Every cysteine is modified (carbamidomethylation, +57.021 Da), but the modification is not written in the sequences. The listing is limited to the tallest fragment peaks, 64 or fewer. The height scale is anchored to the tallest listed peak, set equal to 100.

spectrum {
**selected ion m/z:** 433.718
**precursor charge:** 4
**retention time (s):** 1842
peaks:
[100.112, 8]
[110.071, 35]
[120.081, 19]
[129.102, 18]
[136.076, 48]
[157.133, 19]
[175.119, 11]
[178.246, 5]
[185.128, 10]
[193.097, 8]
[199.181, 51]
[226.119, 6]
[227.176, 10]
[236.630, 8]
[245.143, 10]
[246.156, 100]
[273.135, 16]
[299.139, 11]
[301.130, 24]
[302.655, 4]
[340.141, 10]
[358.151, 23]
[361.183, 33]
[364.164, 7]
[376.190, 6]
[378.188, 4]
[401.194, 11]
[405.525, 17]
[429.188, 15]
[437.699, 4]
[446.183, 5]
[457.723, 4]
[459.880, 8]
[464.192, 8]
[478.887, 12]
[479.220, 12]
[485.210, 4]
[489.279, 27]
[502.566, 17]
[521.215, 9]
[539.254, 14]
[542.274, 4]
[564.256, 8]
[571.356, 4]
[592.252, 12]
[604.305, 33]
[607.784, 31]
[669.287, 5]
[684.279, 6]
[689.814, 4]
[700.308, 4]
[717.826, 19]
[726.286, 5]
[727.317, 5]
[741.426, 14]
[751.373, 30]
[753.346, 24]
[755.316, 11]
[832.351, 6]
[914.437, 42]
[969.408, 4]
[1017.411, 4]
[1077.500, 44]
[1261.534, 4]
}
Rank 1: LLAGYHYYFDKDAR (99%)
Chemical formula: C82H114N20O22 | Matched intensity: 80% | Bond coverage: 12 of 13 | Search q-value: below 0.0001
Peak labels: H immonium 110.07; F immonium 120.08; Y immonium 136.08; internal LA-CO 157.13; y1 175.12; internal LA 185.13; a2 199.18; b2 227.18; y4-NH3^2+ 236.63; y4^2+ 245.14; y2 246.16; internal YH-CO 273.14; internal YH 301.13; y5^2+ 302.66; internal GYH 358.15; y3 361.18; y6^2+ 376.19; y9^3+ 405.53; internal AGYH 429.19; y7^2+ 457.72; y10^3+ 459.88; internal YHY 464.19; y11^3+ 478.89; y11^3+ M+1 479.22; y4 489.28; y12^3+ 502.57; internal GYHY 521.22; y8^2+ 539.25; y5 604.31; y9^2+ 607.78; y11^2+ 717.83; y6 751.37; y12^2+ 753.35; y7 914.44; y8 1077.50

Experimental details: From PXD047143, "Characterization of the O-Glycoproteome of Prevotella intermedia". Organism: Prevotella intermedia ATCC 25611 = DSM 20706. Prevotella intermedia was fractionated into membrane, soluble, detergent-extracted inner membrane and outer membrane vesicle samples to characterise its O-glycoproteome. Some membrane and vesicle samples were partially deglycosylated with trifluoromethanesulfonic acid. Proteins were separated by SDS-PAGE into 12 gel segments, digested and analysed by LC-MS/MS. The peptides come from proteins digested with trypsin. The experiment used Orbitrap Fusion Lumos as its mass spectrometer.